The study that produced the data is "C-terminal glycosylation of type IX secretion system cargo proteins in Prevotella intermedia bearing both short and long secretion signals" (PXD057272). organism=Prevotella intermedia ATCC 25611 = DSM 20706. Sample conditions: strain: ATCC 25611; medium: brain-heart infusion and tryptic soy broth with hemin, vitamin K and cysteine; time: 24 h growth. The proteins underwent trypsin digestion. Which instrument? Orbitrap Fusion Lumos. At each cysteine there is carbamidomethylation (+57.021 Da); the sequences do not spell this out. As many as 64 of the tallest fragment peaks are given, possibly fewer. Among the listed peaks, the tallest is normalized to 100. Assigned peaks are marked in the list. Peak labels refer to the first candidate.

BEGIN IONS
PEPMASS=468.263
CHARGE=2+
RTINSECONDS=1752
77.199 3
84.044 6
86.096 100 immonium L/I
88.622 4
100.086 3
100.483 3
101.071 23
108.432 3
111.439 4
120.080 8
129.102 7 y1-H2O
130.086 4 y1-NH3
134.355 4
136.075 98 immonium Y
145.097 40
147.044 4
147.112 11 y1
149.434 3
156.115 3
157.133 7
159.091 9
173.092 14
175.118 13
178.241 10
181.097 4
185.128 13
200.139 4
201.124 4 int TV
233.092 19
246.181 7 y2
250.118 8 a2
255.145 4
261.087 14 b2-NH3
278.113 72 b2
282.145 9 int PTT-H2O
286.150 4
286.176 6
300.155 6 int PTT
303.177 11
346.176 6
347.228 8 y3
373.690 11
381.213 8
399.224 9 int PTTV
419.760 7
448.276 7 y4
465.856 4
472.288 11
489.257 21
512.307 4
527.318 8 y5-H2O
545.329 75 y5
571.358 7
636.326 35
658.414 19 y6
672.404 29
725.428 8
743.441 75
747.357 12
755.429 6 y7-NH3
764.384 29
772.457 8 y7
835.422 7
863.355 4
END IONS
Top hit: YNIPTTVK (very high, 99%)
Mods: none
Molecular formula: C43H70N10O13
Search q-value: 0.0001
Residues the ladder does not order: none
Probable second peptide in the scan: TAQFWQR, 2+, precursor 468.74. Ions: 173.092 = b2, 175.118 = y1, 303.177 = y2, 489.257 = y3, 636.326 = y4, 764.384 = y5, 835.422 = y6